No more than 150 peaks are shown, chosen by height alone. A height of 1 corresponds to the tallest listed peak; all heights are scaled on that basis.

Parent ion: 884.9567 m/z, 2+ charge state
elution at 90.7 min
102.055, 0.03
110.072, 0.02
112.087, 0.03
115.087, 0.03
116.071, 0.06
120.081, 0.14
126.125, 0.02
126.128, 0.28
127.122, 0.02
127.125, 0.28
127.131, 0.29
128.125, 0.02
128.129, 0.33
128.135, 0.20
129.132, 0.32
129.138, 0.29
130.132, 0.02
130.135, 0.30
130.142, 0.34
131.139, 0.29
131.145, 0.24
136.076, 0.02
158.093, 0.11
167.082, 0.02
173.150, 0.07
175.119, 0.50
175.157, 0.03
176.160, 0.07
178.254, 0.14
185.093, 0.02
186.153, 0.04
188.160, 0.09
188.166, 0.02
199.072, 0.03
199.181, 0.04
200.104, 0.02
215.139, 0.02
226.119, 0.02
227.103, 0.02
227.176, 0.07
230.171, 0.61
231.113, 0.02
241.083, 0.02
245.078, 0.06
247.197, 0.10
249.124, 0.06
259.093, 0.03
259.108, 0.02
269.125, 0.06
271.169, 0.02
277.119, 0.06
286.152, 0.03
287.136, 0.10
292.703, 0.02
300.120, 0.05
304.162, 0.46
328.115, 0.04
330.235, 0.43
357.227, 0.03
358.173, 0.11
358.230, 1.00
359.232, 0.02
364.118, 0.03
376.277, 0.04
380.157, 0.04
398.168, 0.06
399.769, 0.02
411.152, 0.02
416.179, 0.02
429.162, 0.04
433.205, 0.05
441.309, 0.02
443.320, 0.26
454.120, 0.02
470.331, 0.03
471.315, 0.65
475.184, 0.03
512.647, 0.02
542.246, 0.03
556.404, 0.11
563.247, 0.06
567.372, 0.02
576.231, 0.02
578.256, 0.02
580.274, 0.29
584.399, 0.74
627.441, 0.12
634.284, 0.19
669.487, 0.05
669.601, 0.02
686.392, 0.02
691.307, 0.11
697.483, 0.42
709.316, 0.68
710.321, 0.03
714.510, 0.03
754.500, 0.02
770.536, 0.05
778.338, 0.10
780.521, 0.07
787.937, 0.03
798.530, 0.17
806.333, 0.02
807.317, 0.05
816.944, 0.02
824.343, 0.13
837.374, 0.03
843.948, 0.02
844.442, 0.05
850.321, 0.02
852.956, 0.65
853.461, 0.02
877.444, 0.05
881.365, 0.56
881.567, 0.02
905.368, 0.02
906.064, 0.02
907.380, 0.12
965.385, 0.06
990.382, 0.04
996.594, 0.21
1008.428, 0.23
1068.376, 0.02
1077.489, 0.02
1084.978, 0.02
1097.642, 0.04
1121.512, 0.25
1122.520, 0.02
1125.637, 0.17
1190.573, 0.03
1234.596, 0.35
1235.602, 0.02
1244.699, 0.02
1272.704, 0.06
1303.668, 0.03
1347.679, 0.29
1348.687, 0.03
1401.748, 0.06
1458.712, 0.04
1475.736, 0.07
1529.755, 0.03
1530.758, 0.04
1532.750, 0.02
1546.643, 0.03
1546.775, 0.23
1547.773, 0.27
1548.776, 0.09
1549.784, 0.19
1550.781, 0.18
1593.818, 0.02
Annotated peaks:
102.055  imm(E)
112.087  imm(R-NH3)
120.081  imm(F)
126.125  reporter
126.128  reporter
127.122  reporter
127.125  reporter
127.131  reporter
128.125  reporter
128.129  reporter
128.135  reporter
129.132  reporter
129.138  reporter
130.132  reporter
130.135  reporter
130.142  reporter
131.139  reporter
131.145  reporter
158.093  y_1-NH3
175.119  y_1
199.181  int(IL-CO)
215.139  int(LT)
227.176  int(IL)
230.171  cleaved tag
241.083  int(EE-H2O)
245.078  int(DE)
249.124  int(EF-CO)
259.093  int(EE)
259.108  int(EF-H2O)
277.119  int(EF)
286.152  y_2-H2O
287.136  y_2-NH3
304.162  y_2
330.235  a_1
358.230  b_1
359.232  b_1 M+1
364.118  int(TM[+15.9949]D)
416.179  y_3-NH3
433.205  y_3
441.309  int(ILLT)
443.320  a_2
471.315  b_2
556.404  a_3
563.247  y_4-NH3
567.372  b_3-NH3
580.274  y_4
584.399  b_3
669.487  a_4
691.307  y_5-H2O
697.483  b_4
709.316  y_5
710.321  y_5 M+1
770.536  a_5
780.521  b_5-H2O
798.530  b_5
806.333  y_6-H2O
807.317  y_6-NH3
824.343  y_6
852.956  precursor-CH4SO²⁺
853.461  precursor-CH4SO²⁺ M+1
881.567  b_6-CH4SO
907.380  y_7-CH4SO
996.594  b_7-CH4SO
1008.428  y_8-CH4SO
1121.512  y_9-CH4SO
1122.520  y_9-CH4SO M+1
1125.637  b_8-CH4SO
1234.596  y_10-CH4SO
1235.602  y_10-CH4SO M+1
1272.704  b_9-CH4SO
1347.679  y_11-CH4SO
1348.687  y_11-CH4SO M+1
1401.748  b_10-CH4SO
Possible identities: {"[+229.1629]-QILLTM[+15.9949]DEFEER": "confident"}
Formula: C74[13C]4H126N17[15N]O26S | Theoretical neutral mass: 1767.8916 Da | Protein: Cell divisionFtsK/SpoIIIE (Dhaf_2954, B8FYQ4) | Protein's organism: Desulfitobacterium hafniense | Precursor neutral mass: 1767.899 Da | Stretches of unproven order: none

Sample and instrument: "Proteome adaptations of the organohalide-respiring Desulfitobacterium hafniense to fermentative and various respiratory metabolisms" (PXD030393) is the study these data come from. Sampled organism(s): Desulfitobacterium hafniense DCB-2. Recorded for this sample: strain: DCB-2; material: cells; extract: OFF-Gel peptide fraction; fraction: 01. Digest: trypsin. Recorded with HCD fragmentation (instrument: Orbitrap Fusion Lumos).